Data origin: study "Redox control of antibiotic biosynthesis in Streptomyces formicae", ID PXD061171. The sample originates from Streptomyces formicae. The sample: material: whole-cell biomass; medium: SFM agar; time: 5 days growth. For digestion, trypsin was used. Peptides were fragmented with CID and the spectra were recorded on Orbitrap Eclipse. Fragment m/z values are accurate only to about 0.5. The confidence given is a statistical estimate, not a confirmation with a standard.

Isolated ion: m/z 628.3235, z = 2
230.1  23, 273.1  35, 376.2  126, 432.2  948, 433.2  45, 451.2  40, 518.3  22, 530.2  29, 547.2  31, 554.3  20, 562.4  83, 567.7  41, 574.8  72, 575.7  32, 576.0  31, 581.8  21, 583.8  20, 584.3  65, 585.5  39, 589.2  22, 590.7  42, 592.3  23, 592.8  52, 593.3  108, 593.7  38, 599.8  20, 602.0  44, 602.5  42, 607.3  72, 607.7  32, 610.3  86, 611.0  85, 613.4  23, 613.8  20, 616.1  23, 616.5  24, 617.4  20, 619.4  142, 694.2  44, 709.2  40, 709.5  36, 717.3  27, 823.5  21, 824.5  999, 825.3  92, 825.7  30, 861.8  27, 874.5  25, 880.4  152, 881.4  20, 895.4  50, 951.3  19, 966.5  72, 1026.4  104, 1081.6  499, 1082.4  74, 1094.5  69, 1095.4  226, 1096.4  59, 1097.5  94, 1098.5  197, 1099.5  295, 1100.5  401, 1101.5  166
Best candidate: [+304.2071]-AWFDAADR
Posterior probability: 99%
Modified residues: a TMTpro tag on the N-terminus
Molecular formula: C51[13C]7H83N13[15N]2O16
Monoisotopic mass: 1254.6318 Da
Precursor mass error: +0.5 ppm
Matched intensity: 54%
Measured neutral mass: 1254.632 Da
Labelled peaks: y2-NH3 (273.1), b1 (376.2), y4 (432.2), y4 isotope (433.2), y5-NH3 (530.2), y5 (547.2), b2 (562.4), p-H2O 2+ (619.4), y6 (694.2), b3 (709.5), b4 (824.5), b4 isotope (825.3), y7 (880.4), y7 isotope (881.4), b5 (895.4), b6 (966.5), b7 (1081.6), b7 isotope (1082.4)